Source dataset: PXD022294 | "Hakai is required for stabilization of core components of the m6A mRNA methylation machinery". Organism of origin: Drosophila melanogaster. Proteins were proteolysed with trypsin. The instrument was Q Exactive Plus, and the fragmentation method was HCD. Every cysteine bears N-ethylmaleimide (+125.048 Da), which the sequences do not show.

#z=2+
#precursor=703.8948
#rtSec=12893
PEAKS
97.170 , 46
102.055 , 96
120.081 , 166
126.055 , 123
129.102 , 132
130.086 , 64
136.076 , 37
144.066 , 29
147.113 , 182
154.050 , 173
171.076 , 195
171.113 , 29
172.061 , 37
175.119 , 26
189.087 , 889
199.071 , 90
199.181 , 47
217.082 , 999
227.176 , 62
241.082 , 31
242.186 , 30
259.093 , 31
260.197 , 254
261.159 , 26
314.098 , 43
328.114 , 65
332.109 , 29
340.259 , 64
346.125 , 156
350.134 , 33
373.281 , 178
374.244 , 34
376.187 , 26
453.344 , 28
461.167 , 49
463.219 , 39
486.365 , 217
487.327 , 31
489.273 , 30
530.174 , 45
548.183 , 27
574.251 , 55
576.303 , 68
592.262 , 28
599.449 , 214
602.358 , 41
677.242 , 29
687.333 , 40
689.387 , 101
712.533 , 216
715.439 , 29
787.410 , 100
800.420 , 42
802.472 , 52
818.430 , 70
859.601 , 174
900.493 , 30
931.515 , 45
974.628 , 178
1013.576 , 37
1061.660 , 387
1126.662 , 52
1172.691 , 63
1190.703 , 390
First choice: SEESDFLLLILK (confident)
Elemental formula: C65H107N13O21
Monoisotopic mass: 1405.7704 Da
Precursor error: +3.3 ppm
Intensity explained: 79%
Bonds covered: 10 of 11
Protein: Putative ATP-dependent RNA helicase DHX57 (Dmel\CG1582, Q9VZ55)
Protein positions: 590-601
Species: Drosophila melanogaster
Measured neutral mass: 1405.775 Da
Order not fixed by the main ion series: S1-E2
Fragment matches: 147.11 y1 +K, 260.20 y2 +L, 373.28 y3 +I, 486.37 y4 +L, 599.45 y5 +L, 712.53 y6 +L, 859.60 y7 +F, 974.63 y8 +D, 1061.66 y9 +S, 1190.70 y10 +E, 217.08 b2 +SE, 346.13 b3 +E, 548.18 b5 +SD, 129.10 y1-H2O, 130.09 y1-NH3, 242.19 y2-H2O, 1172.69 y10-H2O, 199.07 b2-H2O, 328.11 b3-H2O, 530.17 b5-H2O, 677.24 b6-H2O, 189.09 a2, 199.18 internal LL-CO, 227.18 internal LL, 241.08 internal EE-H2O, 259.09 internal EE, 261.16 internal FL, 314.10 internal ESD-H2O, 332.11 internal ESD, 340.26 internal LLL, 350.13 internal SDF, 374.24 internal FLL, 376.19 internal DFL, 453.34 internal LLLI, 463.22 internal SDFL, 487.33 internal FLLL, 489.27 internal DFLL, 102.06 immonium E, 120.08 immonium F